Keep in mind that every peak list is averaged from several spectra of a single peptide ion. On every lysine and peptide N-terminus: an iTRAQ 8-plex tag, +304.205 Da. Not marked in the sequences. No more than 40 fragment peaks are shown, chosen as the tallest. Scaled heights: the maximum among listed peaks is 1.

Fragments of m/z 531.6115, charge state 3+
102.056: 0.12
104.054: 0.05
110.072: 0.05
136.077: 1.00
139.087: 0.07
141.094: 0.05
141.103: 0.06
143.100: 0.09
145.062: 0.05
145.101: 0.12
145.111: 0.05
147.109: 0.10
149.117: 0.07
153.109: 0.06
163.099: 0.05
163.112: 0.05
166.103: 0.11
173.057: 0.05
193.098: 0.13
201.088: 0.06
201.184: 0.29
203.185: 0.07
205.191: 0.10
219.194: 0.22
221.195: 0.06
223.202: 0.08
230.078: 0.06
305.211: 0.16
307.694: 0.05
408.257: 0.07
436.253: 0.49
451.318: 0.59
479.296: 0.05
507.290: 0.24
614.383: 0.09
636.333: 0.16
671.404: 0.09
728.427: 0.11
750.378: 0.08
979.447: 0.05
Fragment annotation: imm. E 102.056 | imm. M 104.054 | imm. Y 136.077 | int. N[+0.9840]G-CO 145.062 | int. N[+0.9840]G 173.057 | int. AE 201.088 | int. NN[+0.9840] 230.078 | cleaved tag 305.211 | y2^2 307.694 | a1 408.257 | b1 436.253 | y1 451.318 | a2 479.296 | b2 507.290 | y2 614.383 | b3 636.333 | y3 671.404 | y4 728.427 | b4 750.378 | b7 979.447
Call: MAENN[+0.9840]GGYK [confident, 98%]
Modified residues: deamidation on N5
Formula: C54[13C]14H109N17[15N]2O22S
Matched intensity: 66%
Bond coverage: 8 of 8
Source protein: Fructose-bisphosphate aldolase class 1 (fbaB, P0A991)
Residues: 240-248
Taxon: Escherichia coli

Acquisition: Sample species: Escherichia coli. MS/MS fragmentation: HCD.